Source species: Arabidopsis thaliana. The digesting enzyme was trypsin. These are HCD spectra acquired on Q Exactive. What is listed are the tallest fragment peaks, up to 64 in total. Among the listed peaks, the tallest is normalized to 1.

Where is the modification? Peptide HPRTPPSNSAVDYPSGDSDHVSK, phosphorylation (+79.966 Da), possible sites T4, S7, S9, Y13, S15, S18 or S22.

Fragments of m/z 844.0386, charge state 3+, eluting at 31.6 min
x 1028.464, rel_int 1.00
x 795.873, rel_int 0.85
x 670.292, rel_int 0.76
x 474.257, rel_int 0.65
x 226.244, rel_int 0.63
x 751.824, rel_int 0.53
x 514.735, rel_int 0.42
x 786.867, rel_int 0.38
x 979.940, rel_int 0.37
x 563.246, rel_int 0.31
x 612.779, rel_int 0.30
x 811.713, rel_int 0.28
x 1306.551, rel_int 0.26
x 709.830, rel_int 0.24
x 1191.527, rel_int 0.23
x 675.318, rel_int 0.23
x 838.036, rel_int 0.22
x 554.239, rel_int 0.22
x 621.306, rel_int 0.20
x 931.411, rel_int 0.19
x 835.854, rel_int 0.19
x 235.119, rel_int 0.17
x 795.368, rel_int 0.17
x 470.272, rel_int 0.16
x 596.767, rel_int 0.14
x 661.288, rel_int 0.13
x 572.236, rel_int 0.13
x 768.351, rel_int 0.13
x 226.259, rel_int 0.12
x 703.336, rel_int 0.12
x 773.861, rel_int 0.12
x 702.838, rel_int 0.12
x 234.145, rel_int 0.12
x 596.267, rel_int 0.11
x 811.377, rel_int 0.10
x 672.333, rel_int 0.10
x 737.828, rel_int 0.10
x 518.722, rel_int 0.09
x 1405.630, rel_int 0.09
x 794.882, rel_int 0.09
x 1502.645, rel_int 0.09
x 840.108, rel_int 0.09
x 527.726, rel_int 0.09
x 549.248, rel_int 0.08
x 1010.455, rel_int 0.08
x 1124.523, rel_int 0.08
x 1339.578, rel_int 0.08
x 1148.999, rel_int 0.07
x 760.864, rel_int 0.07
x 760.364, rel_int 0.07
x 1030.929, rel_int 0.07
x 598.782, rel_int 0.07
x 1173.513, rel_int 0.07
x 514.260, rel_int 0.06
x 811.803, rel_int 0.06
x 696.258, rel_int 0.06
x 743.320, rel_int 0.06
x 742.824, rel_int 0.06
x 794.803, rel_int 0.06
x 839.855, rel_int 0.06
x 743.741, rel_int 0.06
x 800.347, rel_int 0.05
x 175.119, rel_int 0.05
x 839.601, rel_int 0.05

Checked against b4 at 572.236 and y19^2+ at 979.940: T4 fits, no fit for S7. It is T4, and not S9, that fits b4 at 572.236 and y19^2+ at 979.940. Evidence: b10^2+ at 563.246, b12^2+ at 670.292 and y19^2+ at 979.940. Fits T4. Does not fit Y13. HPRT(ph)PPSNSAVDYPSGDSDHVSK, with T4 as the site.

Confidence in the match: 98%
Assigned peaks:
234.145: y2
235.119: b2
470.272: y4
474.257: b4-98
514.260: b10-98^2+
514.735: y10^2+
518.722: b9-18^2+
527.726: b9^2+
554.239: b10-18^2+
563.246: b10^2+
572.236: b4
596.267: y11^2+
596.767: y11^2+ isotope
612.779: b11^2+
621.306: b12-98^2+
661.288: b12-18^2+
670.292: b12^2+
672.333: y6
702.838: b13-98^2+
703.336: b13-98^2+ isotope
742.824: b13-18^2+
743.320: b13-18^2+ isotope
751.824: b13^2+
794.882: b15-98^2+
800.347: b14^2+
811.377: precursor-98^3+
811.713: precursor-98^3+ isotope
838.036: precursor-18^3+
931.411: y9
979.940: y19^2+
1010.455: y10-18
1028.464: y10
1030.929: b19^2+
1173.513: y11-18
1191.527: y11
1306.551: y12
1339.578: b12
1405.630: y13
1502.645: b13